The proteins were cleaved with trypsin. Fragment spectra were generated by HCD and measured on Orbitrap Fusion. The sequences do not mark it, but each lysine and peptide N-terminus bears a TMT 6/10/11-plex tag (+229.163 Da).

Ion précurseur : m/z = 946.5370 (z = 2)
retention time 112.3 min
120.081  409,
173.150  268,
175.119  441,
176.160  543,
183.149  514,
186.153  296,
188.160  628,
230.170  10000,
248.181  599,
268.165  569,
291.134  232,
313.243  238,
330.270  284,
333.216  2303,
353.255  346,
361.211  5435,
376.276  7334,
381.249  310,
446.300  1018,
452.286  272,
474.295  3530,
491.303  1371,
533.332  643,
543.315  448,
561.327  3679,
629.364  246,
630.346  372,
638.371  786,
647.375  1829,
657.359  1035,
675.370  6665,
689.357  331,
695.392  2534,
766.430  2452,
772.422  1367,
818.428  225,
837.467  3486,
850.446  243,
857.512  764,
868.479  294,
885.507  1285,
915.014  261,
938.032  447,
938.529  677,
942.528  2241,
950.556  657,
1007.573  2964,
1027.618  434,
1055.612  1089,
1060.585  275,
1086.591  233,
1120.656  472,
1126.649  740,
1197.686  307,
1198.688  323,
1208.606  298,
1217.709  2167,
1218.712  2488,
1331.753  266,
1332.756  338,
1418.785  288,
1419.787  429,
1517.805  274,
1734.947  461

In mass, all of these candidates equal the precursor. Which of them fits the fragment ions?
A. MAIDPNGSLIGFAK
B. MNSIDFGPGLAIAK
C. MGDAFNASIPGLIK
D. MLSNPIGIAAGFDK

Answer: D, MLSNPIGIAAGFDK.

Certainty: 0.99
Peak labels:
- y1, 376.276
- y2, 491.303
- y3, 638.371
- y4, 695.392
- y5, 766.430
- y6, 837.467
- y7, 950.556
- y8, 1007.573
- y9, 1120.656
- y10, 1217.709
- y11, 1331.753
- y12, 1418.785
- b1, 361.211
- b2, 474.295
- b3, 561.327
- b4, 675.370
- b5, 772.422
- b6, 885.507
- b7, 942.528
- b8, 1055.612
- b9, 1126.649
- b10, 1197.686
- b3-H2O, 543.315
- b4-H2O, 657.359
- b6-NH3, 868.479
- a1, 333.216
- a2, 446.300
- a3, 533.332
- a4, 647.375
- a6, 857.512
- a8, 1027.618
- p-NH3 2+, 938.032
- int PIG, 268.165
- int PIGI, 381.249
- int PIGIA, 452.286
- immonium F, 120.081
- tag ion, 230.170
- p-NH3 2+ isotope, 938.529
- b10 isotope, 1198.688
- y10 isotope, 1218.712
- y11 isotope, 1332.756
- y12 isotope, 1419.787